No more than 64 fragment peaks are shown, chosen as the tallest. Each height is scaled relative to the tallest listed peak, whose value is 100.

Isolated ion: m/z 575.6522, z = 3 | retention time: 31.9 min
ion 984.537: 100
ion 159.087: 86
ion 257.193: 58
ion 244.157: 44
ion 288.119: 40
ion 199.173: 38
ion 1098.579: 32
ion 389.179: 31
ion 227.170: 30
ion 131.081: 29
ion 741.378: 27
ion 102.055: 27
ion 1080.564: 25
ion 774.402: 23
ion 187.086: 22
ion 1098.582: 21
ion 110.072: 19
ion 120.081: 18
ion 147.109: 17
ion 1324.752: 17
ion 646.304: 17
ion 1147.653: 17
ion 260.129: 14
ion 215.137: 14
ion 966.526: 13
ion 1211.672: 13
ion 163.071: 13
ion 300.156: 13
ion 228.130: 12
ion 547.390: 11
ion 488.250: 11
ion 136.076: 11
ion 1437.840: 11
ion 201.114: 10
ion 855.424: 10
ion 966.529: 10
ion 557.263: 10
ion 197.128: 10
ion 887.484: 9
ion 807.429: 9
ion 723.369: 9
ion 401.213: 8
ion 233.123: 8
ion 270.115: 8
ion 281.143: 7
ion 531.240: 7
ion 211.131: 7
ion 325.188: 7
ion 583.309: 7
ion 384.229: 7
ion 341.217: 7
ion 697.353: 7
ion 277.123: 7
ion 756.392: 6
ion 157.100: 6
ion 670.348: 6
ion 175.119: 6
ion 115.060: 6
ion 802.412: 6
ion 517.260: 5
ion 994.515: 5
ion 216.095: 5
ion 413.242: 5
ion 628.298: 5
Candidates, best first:
* TGEIIINPLKEDGTPK - confident
Modified residues: none
Intensity explained: 39%
Backbone bonds with an ion: 9 of 15
Observed mass: 1723.935 Da
Explained peaks: immonium E 102.055, a2 131.081, a3 260.129, b3 288.119, internal-GEI 300.156, internal-INP 325.188, internal-IIN 341.217, y4-H2O 384.229, internal-GEII 413.242, y5 517.260, internal-PLKED 583.309, y6-H2O 628.298, y6 646.304, y7-H2O 756.392, y7 774.402, y8 887.484, y9-H2O 966.526, y9 984.537, y10-H2O 1080.564, y10 1098.579, y11 1211.672, y12 1324.752, y13 1437.840

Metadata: Digestion of the proteins employed trypsin.